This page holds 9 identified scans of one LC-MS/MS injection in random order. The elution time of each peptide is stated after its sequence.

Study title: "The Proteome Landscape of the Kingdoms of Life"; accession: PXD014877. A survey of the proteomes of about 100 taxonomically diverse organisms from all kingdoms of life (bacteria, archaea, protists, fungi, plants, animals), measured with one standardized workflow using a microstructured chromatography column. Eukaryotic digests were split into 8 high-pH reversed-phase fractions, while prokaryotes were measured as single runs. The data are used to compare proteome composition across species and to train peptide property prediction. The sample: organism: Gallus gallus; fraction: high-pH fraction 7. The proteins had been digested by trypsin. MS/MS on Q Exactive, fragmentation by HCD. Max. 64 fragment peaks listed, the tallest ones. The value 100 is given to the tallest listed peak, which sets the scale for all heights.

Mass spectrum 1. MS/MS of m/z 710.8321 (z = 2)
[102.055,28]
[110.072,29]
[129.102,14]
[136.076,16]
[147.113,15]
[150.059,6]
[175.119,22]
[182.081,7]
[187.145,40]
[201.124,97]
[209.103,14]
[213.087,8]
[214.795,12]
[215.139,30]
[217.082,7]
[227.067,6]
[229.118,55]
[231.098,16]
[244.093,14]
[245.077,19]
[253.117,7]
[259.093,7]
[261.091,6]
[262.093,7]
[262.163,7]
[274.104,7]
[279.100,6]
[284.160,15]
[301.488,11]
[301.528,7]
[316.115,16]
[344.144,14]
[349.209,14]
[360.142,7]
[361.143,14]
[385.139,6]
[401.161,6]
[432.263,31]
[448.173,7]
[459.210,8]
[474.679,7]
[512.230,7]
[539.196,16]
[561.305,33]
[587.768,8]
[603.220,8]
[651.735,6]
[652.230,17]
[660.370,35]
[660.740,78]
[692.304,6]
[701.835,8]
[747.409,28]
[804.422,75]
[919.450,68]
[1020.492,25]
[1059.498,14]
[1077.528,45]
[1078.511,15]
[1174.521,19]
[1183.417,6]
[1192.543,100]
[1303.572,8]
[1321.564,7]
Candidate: VQ[Deamidated]DGTDGSVESAVR
Probability: 95%
Fragment assignments:
102.055	imm(E)
175.119	y1
201.124	a2
217.082	TD internal
229.118	b2
245.077	Q[Deamidated]D internal
274.104	DGT internal
344.144	b3
401.161	b4
432.263	y4
561.305	y5
587.768	y12-H2O++
660.370	y6
701.835	parent-H2O++
747.409	y7
804.422	y8
919.450	y9
1020.492	y10
1059.498	y11-H2O
1077.528	y11
1174.521	y12-H2O
1192.543	y12
1303.572	y13-H2O
1321.564	y13
RT (min): 53.9

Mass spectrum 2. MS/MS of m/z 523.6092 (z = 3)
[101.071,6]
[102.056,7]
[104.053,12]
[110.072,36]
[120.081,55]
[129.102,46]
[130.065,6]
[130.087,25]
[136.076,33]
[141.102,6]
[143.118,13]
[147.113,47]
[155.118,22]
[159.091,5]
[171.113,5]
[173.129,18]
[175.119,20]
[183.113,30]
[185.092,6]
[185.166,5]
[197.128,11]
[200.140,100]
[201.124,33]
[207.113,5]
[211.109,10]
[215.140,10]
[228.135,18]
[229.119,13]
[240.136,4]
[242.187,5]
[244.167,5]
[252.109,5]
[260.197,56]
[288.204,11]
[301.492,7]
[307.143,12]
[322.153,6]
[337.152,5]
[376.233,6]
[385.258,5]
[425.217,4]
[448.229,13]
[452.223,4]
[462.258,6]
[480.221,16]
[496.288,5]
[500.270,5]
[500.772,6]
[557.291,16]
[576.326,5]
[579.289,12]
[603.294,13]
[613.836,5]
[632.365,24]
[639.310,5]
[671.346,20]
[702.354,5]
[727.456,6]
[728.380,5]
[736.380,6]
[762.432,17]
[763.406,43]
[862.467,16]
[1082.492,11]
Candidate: NLDINHVMGLSDLK
Probability: 99%
Fragment assignments:
104.053	imm(M)
110.072	imm(H)
129.102	y1-H2O
130.087	y1-NH3
143.118	GL-CO internal
147.113	y1
171.113	GL internal
173.129	LS-CO internal
183.113	LS-H2O internal
200.140	a2
201.124	LS internal
211.109	b2-NH3
228.135	b2
229.119	LD internal
242.187	y2-H2O
252.109	NH internal
260.197	y2
462.258	y4
480.221	DINH internal
500.270	y9++
557.291	y10++
613.836	y11++
632.365	y6
671.346	y12++
763.406	y7
862.467	y8
RT (min): 144.4

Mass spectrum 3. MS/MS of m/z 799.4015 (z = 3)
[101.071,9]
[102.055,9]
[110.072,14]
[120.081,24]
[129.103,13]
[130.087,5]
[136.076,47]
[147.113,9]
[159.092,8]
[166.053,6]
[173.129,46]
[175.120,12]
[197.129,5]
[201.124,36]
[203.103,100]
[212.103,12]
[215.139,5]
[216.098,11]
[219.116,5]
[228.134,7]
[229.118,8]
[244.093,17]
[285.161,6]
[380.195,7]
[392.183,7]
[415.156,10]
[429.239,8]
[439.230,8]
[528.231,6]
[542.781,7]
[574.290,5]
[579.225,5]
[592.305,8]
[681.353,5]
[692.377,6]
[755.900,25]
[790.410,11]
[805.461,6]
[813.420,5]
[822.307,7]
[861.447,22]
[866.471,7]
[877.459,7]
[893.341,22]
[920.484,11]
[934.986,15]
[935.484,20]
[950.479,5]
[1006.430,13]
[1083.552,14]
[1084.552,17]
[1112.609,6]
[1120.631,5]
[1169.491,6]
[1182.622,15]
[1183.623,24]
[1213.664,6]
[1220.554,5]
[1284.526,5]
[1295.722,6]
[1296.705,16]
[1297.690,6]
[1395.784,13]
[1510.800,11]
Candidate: NEGNIFPNPEATFVK[Carbamidomethyl]EITYR
Probability: 90%
Fragment assignments:
102.055	imm(E)
120.081	imm(F)
136.076	imm(Y)
175.120	y1
216.098	a2
244.093	b2
415.156	b4
439.230	y3
528.231	b5
681.353	y5
755.900	y12++
861.447	y14++
866.471	y6
934.986	y15++
935.484	y15++ isotope
1112.609	y8
1213.664	y9
1510.800	y12
RT (min): 173.2

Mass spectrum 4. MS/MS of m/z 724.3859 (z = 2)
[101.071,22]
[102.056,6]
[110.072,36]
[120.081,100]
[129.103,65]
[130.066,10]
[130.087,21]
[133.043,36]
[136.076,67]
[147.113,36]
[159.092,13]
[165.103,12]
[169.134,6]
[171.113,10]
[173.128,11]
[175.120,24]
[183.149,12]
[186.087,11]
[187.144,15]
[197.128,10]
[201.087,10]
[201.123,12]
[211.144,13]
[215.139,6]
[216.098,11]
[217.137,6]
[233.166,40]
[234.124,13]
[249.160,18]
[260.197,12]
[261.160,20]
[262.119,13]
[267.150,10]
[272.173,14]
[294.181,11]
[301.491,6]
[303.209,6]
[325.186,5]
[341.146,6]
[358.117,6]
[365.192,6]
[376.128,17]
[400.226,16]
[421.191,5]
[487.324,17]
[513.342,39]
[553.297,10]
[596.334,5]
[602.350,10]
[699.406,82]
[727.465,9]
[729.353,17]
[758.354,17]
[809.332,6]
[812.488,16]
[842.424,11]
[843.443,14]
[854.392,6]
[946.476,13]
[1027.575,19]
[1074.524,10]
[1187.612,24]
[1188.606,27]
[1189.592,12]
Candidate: FLC[Carbamidomethyl]SQLPN[Deamidated]QVLK
Probability: 98%
Fragment assignments:
101.071	imm(Q)
120.081	imm(F)
129.103	y1-H2O
130.087	y1-NH3
133.043	imm(C(cam))
147.113	y1
233.166	a2
260.197	y2
261.160	b2
341.146	PN[Deamidated]Q internal
358.117	C[Carbamidomethyl]SQ-H2O internal
376.128	C[Carbamidomethyl]SQ internal
421.191	b3
487.324	y4
553.297	PN[Deamidated]QVL internal
602.350	y5
699.406	y6
812.488	y7
1027.575	y9
1187.612	y10
1188.606	y10 isotope
RT (min): 121.4

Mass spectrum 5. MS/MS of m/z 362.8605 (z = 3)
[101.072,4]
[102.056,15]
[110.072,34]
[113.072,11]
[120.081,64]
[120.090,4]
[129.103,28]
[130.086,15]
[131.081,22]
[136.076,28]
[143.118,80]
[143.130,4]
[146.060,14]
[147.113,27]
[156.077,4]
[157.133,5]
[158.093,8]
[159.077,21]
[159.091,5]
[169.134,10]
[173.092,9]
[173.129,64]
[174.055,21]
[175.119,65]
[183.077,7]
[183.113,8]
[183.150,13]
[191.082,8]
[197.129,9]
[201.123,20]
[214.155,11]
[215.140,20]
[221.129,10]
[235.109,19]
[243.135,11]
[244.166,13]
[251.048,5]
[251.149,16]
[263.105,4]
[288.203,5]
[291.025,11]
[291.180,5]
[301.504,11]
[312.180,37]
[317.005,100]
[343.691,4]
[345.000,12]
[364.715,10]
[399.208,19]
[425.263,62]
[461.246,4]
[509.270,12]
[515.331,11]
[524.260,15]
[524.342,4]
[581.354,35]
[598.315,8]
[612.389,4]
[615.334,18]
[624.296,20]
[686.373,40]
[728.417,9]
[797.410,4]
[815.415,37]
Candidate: ASLEAW[Trp->Kynurenin]LHR
Probability: 90%
Fragment assignments:
102.056	imm(E)
110.072	imm(H)
131.081	a2
158.093	y1-NH3
159.077	b2
159.091	imm(W)
175.119	y1
244.166	a3
312.180	y2
343.691	y5++
399.208	y6-H2O++
425.263	y3
598.315	y4-NH3
615.334	y4
686.373	y5
797.410	y6-H2O
815.415	y6
RT (min): 96.4

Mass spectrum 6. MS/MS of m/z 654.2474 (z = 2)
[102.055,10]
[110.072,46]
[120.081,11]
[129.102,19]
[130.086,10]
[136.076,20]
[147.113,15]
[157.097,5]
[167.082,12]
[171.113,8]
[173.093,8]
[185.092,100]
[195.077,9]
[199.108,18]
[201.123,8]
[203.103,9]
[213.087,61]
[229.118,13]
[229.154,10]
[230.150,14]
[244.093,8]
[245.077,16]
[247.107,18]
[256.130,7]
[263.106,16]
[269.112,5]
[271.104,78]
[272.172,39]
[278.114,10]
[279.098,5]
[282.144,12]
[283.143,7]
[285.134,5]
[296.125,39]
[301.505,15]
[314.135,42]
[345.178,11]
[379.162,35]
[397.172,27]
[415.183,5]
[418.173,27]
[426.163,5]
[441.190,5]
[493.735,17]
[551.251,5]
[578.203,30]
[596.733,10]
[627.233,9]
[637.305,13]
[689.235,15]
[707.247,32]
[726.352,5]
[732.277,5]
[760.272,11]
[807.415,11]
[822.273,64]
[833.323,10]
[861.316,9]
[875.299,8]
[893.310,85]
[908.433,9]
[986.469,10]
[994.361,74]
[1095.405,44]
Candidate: DPTTADEC[Carbamidomethyl]FHD
Probability: 99%
Fragment assignments:
102.055	imm(E)
110.072	imm(H)
120.081	imm(F)
171.113	PT-CO internal
173.093	TA internal
185.092	a2
195.077	b2-H2O
199.108	PT internal
203.103	TT internal
213.087	b2
245.077	DE internal
271.104	y2
285.134	FH internal
296.125	b3-H2O
314.135	b3
397.172	b4-H2O
415.183	b4
418.173	y3
578.203	y4
596.733	y10++
689.235	y5-H2O
707.247	y5
822.273	y6
875.299	y7-H2O
893.310	y7
994.361	y8
1095.405	y9
RT (min): 55.8

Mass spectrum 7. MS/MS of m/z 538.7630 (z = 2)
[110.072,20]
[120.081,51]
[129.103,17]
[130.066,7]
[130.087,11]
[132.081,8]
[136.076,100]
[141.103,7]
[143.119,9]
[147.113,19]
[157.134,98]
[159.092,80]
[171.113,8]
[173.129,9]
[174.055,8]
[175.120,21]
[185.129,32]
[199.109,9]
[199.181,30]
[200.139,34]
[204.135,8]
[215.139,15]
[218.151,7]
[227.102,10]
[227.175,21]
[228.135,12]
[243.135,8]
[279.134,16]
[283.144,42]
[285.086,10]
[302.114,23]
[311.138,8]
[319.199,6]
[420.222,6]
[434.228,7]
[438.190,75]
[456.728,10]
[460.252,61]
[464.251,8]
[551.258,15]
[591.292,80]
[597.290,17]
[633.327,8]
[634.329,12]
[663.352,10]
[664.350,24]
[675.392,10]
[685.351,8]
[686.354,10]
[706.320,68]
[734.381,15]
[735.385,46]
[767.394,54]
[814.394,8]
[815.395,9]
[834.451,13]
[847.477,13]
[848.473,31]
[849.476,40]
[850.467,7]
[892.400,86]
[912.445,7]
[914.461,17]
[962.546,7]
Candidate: AIWDMPTSR
Probability: 99%
Fragment assignments:
157.134	a2
159.092	imm(W)
175.120	y1
185.129	b2
438.190	y7-NH3++
460.252	y4
591.292	y5
706.320	y6
892.400	y7
RT (min): 105.6

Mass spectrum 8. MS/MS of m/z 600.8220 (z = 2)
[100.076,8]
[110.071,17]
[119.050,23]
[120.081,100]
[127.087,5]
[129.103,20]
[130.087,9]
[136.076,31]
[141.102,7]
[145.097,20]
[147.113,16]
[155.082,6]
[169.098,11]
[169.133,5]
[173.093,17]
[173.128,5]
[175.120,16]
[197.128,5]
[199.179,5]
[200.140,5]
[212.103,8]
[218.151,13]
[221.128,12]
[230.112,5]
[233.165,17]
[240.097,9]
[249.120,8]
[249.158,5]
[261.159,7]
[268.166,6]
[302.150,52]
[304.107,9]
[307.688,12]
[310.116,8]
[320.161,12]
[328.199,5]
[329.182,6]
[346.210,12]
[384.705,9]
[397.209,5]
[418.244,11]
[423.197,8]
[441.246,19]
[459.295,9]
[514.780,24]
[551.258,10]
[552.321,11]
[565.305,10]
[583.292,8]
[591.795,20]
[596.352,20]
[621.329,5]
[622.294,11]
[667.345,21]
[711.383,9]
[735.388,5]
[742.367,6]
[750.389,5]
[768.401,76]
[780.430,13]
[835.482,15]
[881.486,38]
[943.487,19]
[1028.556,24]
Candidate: ATFLGDHIQAK
Probability: 99%
Fragment assignments:
110.071	imm(H)
120.081	imm(F)
129.103	y1-H2O
130.087	y1-NH3
145.097	a2
147.113	y1
155.082	b2-H2O
173.093	b2
200.140	y2-H2O
218.151	y2
233.165	FL-CO internal
261.159	FL internal
302.150	b3-H2O
310.116	GDH internal
320.161	b3
328.199	y3-H2O
329.182	y3-NH3
346.210	y3
384.705	y7++
423.197	LGDH internal
441.246	y8++
459.295	y4
514.780	y9++
565.305	y10++
596.352	y5
711.383	y6
750.389	y7-H2O
768.401	y7
881.486	y8
1028.556	y9
RT (min): 98.5

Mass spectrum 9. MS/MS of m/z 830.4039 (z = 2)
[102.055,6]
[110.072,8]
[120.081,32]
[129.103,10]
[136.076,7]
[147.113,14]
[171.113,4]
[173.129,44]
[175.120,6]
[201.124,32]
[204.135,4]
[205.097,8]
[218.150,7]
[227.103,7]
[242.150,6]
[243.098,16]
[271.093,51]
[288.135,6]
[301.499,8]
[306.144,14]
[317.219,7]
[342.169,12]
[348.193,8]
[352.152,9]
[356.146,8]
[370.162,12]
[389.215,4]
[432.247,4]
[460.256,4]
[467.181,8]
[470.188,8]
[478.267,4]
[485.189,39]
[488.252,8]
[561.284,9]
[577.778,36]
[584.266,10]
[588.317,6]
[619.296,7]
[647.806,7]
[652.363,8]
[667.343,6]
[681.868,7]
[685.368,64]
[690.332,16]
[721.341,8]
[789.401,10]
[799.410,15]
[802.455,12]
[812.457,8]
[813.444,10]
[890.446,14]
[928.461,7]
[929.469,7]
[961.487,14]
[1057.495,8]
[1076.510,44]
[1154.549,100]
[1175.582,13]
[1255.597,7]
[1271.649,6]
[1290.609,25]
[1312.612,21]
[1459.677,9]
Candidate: SIFGTPEENPPSWAK
Probability: 99%
Fragment assignments:
102.055	imm(E)
120.081	imm(F)
129.103	y1-H2O
147.113	y1
173.129	a2
201.124	b2
205.097	FG internal
218.150	y2
227.103	PE internal
288.135	FGT-H2O internal
306.144	FGT internal
348.193	b3
356.146	PEE internal
470.188	PEEN internal
488.252	b5-H2O
577.778	y10++
588.317	y5
619.296	y11-H2O++
647.806	y12-H2O++
685.368	y6
721.341	y13-H2O++
799.410	y7
928.461	y8
929.469	y8 isotope
1057.495	y9
1154.549	y10
1255.597	y11
1312.612	y12
1459.677	y13
RT (min): 124.4